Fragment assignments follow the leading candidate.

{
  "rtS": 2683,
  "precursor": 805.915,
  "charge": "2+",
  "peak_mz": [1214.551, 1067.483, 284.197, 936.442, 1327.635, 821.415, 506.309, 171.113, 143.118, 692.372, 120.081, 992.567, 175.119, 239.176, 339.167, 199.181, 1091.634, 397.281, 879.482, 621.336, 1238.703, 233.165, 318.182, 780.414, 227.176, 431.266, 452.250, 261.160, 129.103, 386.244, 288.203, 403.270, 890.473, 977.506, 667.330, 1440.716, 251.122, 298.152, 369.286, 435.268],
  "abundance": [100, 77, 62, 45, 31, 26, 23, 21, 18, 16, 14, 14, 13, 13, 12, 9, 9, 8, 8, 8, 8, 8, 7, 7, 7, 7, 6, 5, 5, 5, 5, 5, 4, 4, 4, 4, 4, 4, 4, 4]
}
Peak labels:
y_1: 175.119
y_2: 288.203
y_3: 435.268
y_4: 506.309
y_5: 621.336
y_6: 692.372
y_7: 821.415
y_8: 936.442
y_9: 1067.483
y_10: 1214.551
y_11: 1327.635
y_12: 1440.716
b_2: 171.113
b_3: 284.197
b_4: 397.281
a_2: 143.118
a_4: 369.286
int(LL-CO): 199.181
int(LL): 227.176
int(LF-CO): 233.165
int(LF): 261.160
immonium F: 120.081
Rank 1: GLLLFMDEADAFLR, 99%
Modified residues: none
Formula: C74H115N17O21S
Calculated mass: 1609.8174 Da
Bond coverage: 12 of 13
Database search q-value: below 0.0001
Organism: Homo sapiens
Residues whose order the peaks leave open: G1-L2
Probable second peptide in the scan: GMGGAFVLVLYDEIK, 2+, precursor 806.43. Ions: y_5 667.330, y_6 780.414, y_7 879.482, y_8 992.567, y_9 1091.634, y_10 1238.703

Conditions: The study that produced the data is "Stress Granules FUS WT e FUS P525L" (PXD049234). Species of origin: Homo sapiens. Conditions of this sample: material: stress granule immunoprecipitate; genotype: FUS wild type; treatment: anti-GFP pull-down (GFP-G3BP1); stress: sodium arsenite 0.5 mM. The digesting enzyme was trypsin. Instrument: Orbitrap Exploris 480 (fragmentation by HCD).